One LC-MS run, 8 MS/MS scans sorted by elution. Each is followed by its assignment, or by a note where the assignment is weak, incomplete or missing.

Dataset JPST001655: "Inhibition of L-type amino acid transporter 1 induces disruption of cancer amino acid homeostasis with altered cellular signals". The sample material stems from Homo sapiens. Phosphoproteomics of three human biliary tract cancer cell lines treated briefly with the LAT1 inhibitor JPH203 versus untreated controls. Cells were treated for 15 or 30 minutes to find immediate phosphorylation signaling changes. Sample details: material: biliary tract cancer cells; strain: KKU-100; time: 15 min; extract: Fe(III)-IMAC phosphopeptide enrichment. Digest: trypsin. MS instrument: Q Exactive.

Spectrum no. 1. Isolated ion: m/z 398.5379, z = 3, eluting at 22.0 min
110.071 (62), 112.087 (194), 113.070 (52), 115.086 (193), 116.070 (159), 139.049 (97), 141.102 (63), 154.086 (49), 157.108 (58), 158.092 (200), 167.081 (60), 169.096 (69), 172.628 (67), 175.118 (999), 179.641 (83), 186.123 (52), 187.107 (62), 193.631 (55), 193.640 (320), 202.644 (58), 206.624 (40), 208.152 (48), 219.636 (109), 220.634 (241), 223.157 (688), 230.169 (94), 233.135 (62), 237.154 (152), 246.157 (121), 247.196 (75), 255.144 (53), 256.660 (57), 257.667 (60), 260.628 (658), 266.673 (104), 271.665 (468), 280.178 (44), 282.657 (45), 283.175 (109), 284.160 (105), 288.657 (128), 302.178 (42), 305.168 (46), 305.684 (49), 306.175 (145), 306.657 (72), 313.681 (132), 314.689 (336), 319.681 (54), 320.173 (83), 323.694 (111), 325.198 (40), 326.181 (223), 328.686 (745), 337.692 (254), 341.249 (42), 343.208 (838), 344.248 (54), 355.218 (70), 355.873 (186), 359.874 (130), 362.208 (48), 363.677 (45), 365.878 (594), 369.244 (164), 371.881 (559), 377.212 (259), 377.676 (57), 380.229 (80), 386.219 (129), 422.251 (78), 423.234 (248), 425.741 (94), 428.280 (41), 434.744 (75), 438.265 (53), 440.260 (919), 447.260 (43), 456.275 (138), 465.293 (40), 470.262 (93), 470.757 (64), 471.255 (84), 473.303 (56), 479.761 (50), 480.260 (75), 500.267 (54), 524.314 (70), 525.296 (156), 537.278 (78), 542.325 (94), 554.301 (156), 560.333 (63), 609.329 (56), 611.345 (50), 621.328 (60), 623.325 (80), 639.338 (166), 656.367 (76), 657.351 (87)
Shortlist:
1. (tmt)-RSS(ph)NPPAR (99%)
Formula: C43[13C]4H82N16[15N]O17P
Calculated monoisotopic mass: 1192.5917 Da
Matched intensity: 50%
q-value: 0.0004
Protein: Eukaryotic translation initiation factor 4B (EIF4B, P23588)
Protein's organism: Homo sapiens
Labelled peaks:
  175.12 y1
  246.16 y2
  343.21 y3
  440.26 y4
  220.63 y4++
  554.30 y5
  193.64 b1++
  473.30 b2
  237.15 b2++
  377.68 b4++
  157.11 y1-H2O
  158.09 y1-NH3
  325.20 y3-H2O
  326.18 y3-NH3
  422.25 y4-H2O
  423.23 y4-NH3
  537.28 y5-NH3
  623.33 y6-H3PO4
  456.28 b2-NH3
  542.33 b3-H3PO4
  271.67 b3-H3PO4++
  656.37 b4-H3PO4
  328.69 b4-H3PO4++
  377.21 b5-H3PO4++
  425.74 b6-H3PO4++
  365.88 precursor-H3PO4+++
  141.10 internal PA-CO
  169.10 internal PA
  112.09 R-NH3 immonium
  230.17 whole tag

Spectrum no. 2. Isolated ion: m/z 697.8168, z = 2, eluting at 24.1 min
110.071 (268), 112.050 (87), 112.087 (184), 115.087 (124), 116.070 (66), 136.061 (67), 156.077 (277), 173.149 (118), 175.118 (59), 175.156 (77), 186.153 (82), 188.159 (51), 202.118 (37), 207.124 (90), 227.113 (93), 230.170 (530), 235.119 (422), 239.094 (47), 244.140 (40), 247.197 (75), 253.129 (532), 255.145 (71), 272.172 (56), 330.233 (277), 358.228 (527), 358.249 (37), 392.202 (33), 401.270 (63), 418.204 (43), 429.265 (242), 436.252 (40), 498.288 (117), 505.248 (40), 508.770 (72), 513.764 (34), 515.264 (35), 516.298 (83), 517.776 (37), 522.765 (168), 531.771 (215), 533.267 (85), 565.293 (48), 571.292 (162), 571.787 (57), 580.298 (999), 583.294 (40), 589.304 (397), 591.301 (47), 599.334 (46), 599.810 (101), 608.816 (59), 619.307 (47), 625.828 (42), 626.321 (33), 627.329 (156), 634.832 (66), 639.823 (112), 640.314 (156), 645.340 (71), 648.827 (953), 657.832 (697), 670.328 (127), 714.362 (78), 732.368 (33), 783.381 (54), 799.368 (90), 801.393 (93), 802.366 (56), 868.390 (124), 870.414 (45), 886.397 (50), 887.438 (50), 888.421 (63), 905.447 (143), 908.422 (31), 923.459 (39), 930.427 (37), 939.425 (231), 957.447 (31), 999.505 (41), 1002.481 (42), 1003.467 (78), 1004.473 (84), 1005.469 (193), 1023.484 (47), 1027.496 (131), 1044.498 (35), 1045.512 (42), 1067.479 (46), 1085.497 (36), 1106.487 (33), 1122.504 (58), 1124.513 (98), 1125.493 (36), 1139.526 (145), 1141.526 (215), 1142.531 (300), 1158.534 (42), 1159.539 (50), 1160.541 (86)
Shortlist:
1. (tmt)-QAS(ph)ESSSRPH (40%)
2. (tmt)-QASESSS(ph)RPH (30%)
3. (tmt)-QASES(ph)SSRPH (15%)
4. (tmt)-QASESS(ph)SRPH (10%)
Too few site-determining ions to place the modification firmly.
Protein: Uridine-cytidine kinase 2 (UCK2, Q9BZX2)
Protein's organism: Homo sapiens
Labelled peaks (best match):
  156.08 y1
  253.13 y2
  583.29 y5
  670.33 y6
  799.37 y7
  358.23 b1
  429.27 b2
  235.12 y2-H2O
  392.20 y3-NH3
  868.39 y8-H3PO4
  939.43 y9-H3PO4
  498.29 b3-H3PO4
  627.33 b4-H3PO4
  714.36 b5-H3PO4
  801.39 b6-H3PO4
  888.42 b7-H3PO4
  522.77 b8-H3PO4++
  571.29 b9-H3PO4++
  330.23 a1
  401.27 a2
  648.83 precursor-H3PO4++
  418.20 internal SSSR
  110.07 H immonium
  112.09 R-NH3 immonium
  230.17 whole tag

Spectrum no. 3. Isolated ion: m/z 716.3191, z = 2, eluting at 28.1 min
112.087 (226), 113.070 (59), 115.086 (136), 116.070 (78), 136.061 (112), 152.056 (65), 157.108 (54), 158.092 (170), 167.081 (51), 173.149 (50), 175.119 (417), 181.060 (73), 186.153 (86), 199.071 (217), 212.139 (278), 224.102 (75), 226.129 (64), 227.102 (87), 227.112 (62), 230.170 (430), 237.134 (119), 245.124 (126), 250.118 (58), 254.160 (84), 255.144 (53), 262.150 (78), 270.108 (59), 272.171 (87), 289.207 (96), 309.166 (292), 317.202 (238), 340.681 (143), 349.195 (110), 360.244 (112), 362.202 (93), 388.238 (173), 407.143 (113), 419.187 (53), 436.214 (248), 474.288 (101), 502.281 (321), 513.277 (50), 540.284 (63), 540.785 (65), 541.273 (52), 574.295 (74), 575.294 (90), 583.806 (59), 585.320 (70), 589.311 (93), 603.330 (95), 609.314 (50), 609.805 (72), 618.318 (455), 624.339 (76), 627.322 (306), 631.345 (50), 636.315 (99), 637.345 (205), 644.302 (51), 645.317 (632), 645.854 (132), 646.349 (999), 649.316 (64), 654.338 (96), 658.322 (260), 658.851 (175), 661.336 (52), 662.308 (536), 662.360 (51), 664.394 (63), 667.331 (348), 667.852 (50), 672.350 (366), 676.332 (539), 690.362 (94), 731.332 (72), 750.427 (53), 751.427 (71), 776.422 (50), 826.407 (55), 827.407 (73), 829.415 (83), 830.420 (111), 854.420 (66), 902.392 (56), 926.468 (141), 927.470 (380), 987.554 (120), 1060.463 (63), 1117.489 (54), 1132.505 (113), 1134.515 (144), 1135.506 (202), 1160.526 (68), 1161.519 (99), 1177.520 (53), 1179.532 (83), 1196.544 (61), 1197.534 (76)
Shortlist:
1. (tmt)-SANTS(ph)PESSSR (99%)
Formula: C50[13C]4H92N16[15N]O26P
Calculated monoisotopic mass: 1430.6242 Da
Matched intensity: 30%
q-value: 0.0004
Protein: B-cell lymphoma 3 protein (BCL3, P20749)
Protein's organism: Homo sapiens
Labelled peaks:
  175.12 y1
  262.15 y2
  436.21 y4
  662.31 y6
  317.20 b1
  388.24 b2
  502.28 b3
  603.33 b4
  157.11 y1-H2O
  158.09 y1-NH3
  245.12 y2-NH3
  419.19 y4-NH3
  644.30 y6-H2O
  731.33 y7-H3PO4
  585.32 b4-H2O
  672.35 b5-H3PO4
  289.21 a1
  360.24 a2
  474.29 a3
  667.33 precursor-H3PO4++
  112.09 R-NH3 immonium
  230.17 whole tag

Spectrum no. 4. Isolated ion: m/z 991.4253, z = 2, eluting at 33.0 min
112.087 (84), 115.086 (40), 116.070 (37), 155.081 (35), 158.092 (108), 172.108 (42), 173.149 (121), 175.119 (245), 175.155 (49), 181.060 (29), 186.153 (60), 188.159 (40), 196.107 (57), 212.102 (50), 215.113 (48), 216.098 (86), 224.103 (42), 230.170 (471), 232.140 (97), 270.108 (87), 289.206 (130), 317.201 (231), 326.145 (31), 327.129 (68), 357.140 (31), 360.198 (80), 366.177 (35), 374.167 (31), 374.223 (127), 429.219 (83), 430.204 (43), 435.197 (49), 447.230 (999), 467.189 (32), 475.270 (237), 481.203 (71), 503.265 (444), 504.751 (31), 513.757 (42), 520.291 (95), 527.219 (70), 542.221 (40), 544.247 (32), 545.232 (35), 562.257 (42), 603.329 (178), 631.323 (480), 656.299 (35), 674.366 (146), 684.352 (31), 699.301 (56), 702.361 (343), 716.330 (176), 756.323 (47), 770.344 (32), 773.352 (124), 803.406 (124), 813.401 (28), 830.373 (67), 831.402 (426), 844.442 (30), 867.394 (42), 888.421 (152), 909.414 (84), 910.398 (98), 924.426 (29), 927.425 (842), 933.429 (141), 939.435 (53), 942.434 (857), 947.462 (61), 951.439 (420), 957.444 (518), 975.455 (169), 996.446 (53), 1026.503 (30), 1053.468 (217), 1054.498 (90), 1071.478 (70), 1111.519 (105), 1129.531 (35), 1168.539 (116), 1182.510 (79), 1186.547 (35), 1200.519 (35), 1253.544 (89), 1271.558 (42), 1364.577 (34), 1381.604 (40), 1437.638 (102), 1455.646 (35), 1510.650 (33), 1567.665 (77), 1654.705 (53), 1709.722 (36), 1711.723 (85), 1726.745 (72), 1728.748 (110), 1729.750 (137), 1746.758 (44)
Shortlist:
1. (tmt)-SGEQAEGS(ph)PGGPGDSQGR (99%)
Formula: C72[13C]4H122N24[15N]O35P
Calculated monoisotopic mass: 1980.8377 Da
Matched intensity: 78%
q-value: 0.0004
Protein: Cyclin-dependent kinase inhibitor 1 (CDKN1A, P38936)
Protein's organism: Homo sapiens
Labelled peaks:
  175.12 y1
  232.14 y2
  360.20 y3
  447.23 y4
  562.26 y5
  716.33 y7
  773.35 y8
  830.37 y9
  927.43 y10
  317.20 b1
  374.22 b2
  503.27 b3
  631.32 b4
  702.36 b5
  831.40 b6
  888.42 b7
  158.09 y1-NH3
  215.11 y2-NH3
  429.22 y4-H2O
  430.20 y4-NH3
  544.25 y5-H2O
  545.23 y5-NH3
  699.30 y7-NH3
  756.32 y8-NH3
  909.41 y10-H2O
  910.40 y10-NH3
  996.45 y11-H3PO4
  1053.47 y12-H3PO4
  1182.51 y13-H3PO4
  1253.54 y14-H3PO4
  1381.60 y15-H3PO4
  1510.65 y16-H3PO4
  1567.67 y17-H3PO4
  684.35 b5-H2O
  957.44 b8-H3PO4
  1054.50 b9-H3PO4
  1111.52 b10-H3PO4
  1168.54 b11-H3PO4
  1437.64 b14-H3PO4
  289.21 a1
  475.27 a3
  603.33 a4
  674.37 a5
  803.41 a6
  942.43 precursor-H3PO4++
  155.08 internal PG
  212.10 internal PGG
  216.10 internal SQ
  270.11 internal PGD
  327.13 internal GPGD
  357.14 internal PGDS
  366.18 internal PGGPG
  481.20 internal PGGPGD
  542.22 internal PGDSQG
  112.09 R-NH3 immonium
  230.17 whole tag

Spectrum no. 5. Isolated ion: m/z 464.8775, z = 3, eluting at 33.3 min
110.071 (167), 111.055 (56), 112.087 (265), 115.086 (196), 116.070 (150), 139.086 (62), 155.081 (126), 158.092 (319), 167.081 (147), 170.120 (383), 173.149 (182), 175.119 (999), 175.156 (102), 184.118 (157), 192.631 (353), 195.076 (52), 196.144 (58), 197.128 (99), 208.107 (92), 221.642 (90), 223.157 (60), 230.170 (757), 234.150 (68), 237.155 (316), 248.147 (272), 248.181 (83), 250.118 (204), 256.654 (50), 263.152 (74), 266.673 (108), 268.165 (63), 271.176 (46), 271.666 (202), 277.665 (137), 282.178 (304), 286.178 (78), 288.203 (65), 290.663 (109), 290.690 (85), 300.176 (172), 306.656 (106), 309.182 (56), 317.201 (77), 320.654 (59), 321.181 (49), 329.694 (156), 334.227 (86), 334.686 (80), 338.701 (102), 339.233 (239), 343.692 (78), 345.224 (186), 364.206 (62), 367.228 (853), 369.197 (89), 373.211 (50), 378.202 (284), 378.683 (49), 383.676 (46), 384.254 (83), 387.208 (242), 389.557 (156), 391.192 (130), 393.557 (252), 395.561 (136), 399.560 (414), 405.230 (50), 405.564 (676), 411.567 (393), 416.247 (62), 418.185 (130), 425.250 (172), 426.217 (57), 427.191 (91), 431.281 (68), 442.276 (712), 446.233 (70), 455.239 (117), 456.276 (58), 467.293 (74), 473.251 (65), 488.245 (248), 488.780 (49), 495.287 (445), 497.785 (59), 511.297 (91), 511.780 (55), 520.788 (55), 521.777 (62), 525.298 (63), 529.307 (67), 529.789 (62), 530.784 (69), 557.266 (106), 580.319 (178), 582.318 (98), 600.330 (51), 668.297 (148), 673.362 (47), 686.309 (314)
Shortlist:
1. (tmt)-SRS(ph)GSS(ph)PGLR (55%)
2. (tmt)-SRS(ph)GS(ph)SPGLR (40%)
Too few site-determining ions to place the modification firmly.
Protein: Serine/arginine repetitive matrix protein 2 (SRRM2, Q9UQ35)
Protein's organism: Homo sapiens
Labelled peaks (best match):
  175.12 y1
  288.20 y2
  345.22 y3
  442.28 y4
  221.64 y4++
  317.20 b1
  237.16 b2++
  320.65 b3++
  158.09 y1-NH3
  271.18 y2-NH3
  425.25 y4-NH3
  511.30 y5-H3PO4
  456.28 b2-NH3
  271.67 b3-H3PO4++
  300.18 b4-H3PO4++
  343.69 b5-H3PO4++
  383.68 b5-H2O++
  427.19 b6-H3PO4++
  268.17 internal PGL
  112.09 R-NH3 immonium
  230.17 whole tag

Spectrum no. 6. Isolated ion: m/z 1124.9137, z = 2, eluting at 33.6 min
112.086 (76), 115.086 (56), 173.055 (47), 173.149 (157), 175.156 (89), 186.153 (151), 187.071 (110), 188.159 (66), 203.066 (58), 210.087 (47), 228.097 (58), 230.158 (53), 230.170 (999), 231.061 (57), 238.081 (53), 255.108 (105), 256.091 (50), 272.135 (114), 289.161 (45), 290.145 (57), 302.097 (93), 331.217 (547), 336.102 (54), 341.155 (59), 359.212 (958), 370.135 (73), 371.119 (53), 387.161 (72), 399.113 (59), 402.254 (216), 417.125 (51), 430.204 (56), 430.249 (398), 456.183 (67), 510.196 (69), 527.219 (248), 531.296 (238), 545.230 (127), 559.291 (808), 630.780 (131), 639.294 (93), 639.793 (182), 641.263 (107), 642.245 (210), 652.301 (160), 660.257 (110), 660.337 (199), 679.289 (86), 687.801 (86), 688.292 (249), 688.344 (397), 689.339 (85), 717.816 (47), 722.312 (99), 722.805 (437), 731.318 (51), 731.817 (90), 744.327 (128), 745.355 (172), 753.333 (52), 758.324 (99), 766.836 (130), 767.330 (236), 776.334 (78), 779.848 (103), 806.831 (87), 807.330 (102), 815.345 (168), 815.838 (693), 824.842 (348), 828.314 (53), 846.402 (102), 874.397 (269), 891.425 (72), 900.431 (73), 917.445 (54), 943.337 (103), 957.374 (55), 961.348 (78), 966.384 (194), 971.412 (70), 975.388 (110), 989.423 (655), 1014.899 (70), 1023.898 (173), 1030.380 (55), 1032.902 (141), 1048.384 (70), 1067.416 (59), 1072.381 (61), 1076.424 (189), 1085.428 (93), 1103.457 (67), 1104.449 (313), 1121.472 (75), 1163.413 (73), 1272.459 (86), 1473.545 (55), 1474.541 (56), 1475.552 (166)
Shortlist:
1. (tmt)-EAEEGEDDRDS(ph)ANGEDDS (99%)
Formula: C79[13C]4H127N23[15N]O47P
Calculated monoisotopic mass: 2247.8128 Da
Matched intensity: 49%
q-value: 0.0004
Protein: Heterogeneous nuclear ribonucleoproteins C1/C2 (HNRNPC, P07910)
Protein's organism: Homo sapiens
Labelled peaks:
  336.10 y3
  359.21 b1
  430.25 b2
  559.29 b3
  745.36 b5
  874.40 b6
  989.42 b7
  1104.45 b8
  630.78 b9++
  688.29 b10++
  1072.38 b17++
  203.07 y2-H2O
  971.41 b7-H2O
  679.29 b10-H2O++
  722.81 b11-H3PO4++
  758.32 b12-H3PO4++
  815.35 b13-H3PO4++
  331.22 a1
  402.25 a2
  531.30 a3
  846.40 a6
  187.07 internal EG
  231.06 internal DD
  272.14 internal DR
  302.10 internal GED
  387.16 internal DDR
  417.13 internal GEDD
  112.09 R-NH3 immonium
  230.17 whole tag

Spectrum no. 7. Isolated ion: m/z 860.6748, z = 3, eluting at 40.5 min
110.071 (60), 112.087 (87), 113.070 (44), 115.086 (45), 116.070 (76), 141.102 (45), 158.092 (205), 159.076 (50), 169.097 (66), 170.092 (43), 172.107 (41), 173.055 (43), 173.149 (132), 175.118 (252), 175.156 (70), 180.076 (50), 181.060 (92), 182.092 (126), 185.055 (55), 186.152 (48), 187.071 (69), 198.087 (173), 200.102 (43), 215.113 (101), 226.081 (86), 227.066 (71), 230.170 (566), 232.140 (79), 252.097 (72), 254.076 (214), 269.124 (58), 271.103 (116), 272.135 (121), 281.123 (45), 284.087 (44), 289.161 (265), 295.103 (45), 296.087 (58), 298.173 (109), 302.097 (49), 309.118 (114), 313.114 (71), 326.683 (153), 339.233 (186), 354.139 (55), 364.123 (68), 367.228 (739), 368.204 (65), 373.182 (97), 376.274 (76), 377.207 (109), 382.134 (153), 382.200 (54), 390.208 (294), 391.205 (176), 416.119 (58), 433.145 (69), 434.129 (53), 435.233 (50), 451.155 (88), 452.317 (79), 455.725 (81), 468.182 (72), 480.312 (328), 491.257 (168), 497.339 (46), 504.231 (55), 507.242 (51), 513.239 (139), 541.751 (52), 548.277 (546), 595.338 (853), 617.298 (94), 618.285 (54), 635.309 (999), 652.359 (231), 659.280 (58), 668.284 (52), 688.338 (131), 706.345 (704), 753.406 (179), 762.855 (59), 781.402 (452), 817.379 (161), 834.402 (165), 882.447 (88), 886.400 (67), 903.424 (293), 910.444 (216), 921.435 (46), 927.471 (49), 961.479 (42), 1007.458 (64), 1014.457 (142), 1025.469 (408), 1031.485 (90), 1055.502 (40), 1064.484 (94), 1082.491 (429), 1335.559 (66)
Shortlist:
1. (tmt)-HLDGEEDGSS(ph)DQS(ph)QASGTTGGR (70%)
2. (tmt)-HLDGEEDGS(ph)SDQS(ph)QASGTTGGR (20%)
3. (tmt)-HLDGEEDGS(ph)S(ph)DQSQASGTTGGR (5%)
Too few site-determining ions to place the modification firmly.
Protein: Melanoma-associated antigen D2 (MAGED2, Q9UNF1)
Protein's organism: Homo sapiens
Labelled peaks (best match):
  175.12 y1
  232.14 y2
  289.16 y3
  390.21 y4
  491.26 y5
  548.28 y6
  635.31 y7
  706.35 y8
  834.40 y9
  367.23 b1
  480.31 b2
  595.34 b3
  298.17 b3++
  652.36 b4
  326.68 b4++
  781.40 b5
  391.21 b5++
  910.44 b6
  455.73 b6++
  1025.47 b7
  513.24 b7++
  1082.49 b8
  541.75 b8++
  158.09 y1-NH3
  215.11 y2-NH3
  272.14 y3-NH3
  373.18 y4-NH3
  617.30 y7-H2O
  618.29 y7-NH3
  688.34 y8-H2O
  817.38 y9-NH3
  903.42 y10-H3PO4
  1031.49 y11-H3PO4
  382.20 b5-H2O++
  1007.46 b7-H2O
  504.23 b7-H2O++
  1064.48 b8-H2O
  339.23 a1
  452.32 a2
  753.41 a5
  882.45 a6
  159.08 internal AS
  172.11 internal QA-CO
  173.06 internal DG
  187.07 internal GE
  200.10 internal QA
  284.09 internal DGE-H2O
  302.10 internal DGE
  110.07 H immonium
  112.09 R-NH3 immonium
  230.17 whole tag

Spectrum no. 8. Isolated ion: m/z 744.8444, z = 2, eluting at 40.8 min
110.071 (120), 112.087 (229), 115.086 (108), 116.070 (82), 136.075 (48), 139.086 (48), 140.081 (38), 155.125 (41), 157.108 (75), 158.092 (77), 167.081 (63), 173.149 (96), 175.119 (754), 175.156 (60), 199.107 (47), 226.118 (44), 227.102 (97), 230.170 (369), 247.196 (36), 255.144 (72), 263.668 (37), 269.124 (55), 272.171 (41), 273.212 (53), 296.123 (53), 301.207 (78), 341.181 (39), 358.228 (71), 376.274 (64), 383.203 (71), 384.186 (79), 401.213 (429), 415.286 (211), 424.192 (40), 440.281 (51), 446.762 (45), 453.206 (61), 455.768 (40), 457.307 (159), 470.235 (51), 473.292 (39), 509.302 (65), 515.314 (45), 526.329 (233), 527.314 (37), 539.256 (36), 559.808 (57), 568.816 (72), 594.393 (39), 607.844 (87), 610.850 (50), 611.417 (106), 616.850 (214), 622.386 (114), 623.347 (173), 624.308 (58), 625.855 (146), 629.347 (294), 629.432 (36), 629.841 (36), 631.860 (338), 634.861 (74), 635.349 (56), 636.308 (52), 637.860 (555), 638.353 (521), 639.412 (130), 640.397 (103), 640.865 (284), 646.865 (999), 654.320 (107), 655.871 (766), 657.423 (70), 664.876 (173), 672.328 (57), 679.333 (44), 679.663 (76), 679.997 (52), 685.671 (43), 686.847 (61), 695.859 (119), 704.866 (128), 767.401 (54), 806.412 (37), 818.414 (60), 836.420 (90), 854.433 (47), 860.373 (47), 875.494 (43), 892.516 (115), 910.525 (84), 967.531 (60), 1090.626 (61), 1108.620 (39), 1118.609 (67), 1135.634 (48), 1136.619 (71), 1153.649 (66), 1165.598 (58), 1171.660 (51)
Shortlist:
1. (tmt)-ARS(ph)LPSS(ph)PER (85%)
2. (tmt)-ARSLPS(ph)S(ph)PER (10%)
Too few site-determining ions to place the modification firmly.
Formula: C53[13C]4H100N17[15N]O24P2
Calculated monoisotopic mass: 1487.6738 Da
Matched intensity: 27%
Protein: Protein phosphatase 1 regulatory subunit 3D (PPP1R3D, O95685)
Protein's organism: Homo sapiens
Labelled peaks (best match):
  175.12 y1
  401.21 y3
  301.21 b1
  457.31 b2
  624.31 b3
  157.11 y1-H2O
  158.09 y1-NH3
  383.20 y3-H2O
  384.19 y3-NH3
  470.24 y4-H3PO4
  654.32 y6-H3PO4
  767.40 y7-H3PO4
  424.19 y7-H2O++
  440.28 b2-NH3
  526.33 b3-H3PO4
  639.41 b4-H3PO4
  273.21 a1
  695.86 precursor-H3PO4++
  112.09 R-NH3 immonium
  230.17 whole tag